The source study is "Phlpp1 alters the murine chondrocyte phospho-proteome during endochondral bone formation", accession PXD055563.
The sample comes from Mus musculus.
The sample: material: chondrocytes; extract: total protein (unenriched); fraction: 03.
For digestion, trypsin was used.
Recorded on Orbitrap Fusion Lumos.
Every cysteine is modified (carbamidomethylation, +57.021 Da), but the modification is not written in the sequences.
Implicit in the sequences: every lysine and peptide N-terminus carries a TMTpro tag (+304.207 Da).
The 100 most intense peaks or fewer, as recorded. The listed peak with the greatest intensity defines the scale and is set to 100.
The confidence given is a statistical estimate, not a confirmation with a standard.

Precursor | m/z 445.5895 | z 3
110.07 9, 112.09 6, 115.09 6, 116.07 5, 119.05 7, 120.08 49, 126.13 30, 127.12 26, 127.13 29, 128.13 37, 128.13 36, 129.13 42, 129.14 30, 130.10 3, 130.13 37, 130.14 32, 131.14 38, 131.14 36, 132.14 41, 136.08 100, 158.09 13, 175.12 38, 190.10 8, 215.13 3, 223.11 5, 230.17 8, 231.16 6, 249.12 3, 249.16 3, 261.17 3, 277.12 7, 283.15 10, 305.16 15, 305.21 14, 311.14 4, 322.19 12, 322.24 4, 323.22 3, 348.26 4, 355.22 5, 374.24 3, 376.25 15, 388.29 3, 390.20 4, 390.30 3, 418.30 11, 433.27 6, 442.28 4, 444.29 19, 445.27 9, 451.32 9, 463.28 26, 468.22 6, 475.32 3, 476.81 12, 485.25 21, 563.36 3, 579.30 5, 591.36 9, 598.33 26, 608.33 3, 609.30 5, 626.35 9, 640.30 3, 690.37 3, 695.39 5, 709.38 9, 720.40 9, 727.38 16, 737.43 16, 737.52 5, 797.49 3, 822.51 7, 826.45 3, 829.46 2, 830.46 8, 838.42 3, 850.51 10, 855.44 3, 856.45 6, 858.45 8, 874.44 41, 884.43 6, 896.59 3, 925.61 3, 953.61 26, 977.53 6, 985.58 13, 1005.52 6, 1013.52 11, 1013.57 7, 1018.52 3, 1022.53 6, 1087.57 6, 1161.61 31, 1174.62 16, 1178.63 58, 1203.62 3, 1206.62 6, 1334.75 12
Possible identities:
#1 RFELYFR (prob. 0.99)
Modified residues: only the fixed ones
Chemical formula: C58[13C]7H96N14[15N]2O14
Monoisotopic mass: 1333.7467 Da
Error: -0.1 ppm
Intensity explained: 65%
Cleavages seen: 6 of 6
Protein match: DNA replication licensing factor MCM7 (Mcm7, Q61881)
Position in protein: 133-139
What each peak is:
y1: 175.12
y2: 322.19
y3: 485.25
y4: 598.33
y5: 727.38
y6: 874.44
b1++: 231.16
b3: 737.43
b4: 850.51
b5: 1013.57
y1-NH3: 158.09
y2-NH3: 305.16
y3-NH3: 468.22
b2-NH3: 591.36
b3-NH3: 720.40
a4: 822.51
a5: 985.58
parent: 1334.75
internal FE-CO: 249.12
internal FE: 277.12
internal YF-CO: 283.15
internal YF: 311.14
internal FEL: 390.20
R-NH3 immonium: 112.09
F immonium: 120.08
Y immonium: 136.08
intact tag: 305.21
reporter ion: 126.13
reporter ion: 127.12
reporter ion: 127.13
reporter ion: 128.13
reporter ion: 128.13
reporter ion: 129.13
reporter ion: 129.14
reporter ion: 130.13
reporter ion: 130.14
reporter ion: 131.14
reporter ion: 131.14
reporter ion: 132.14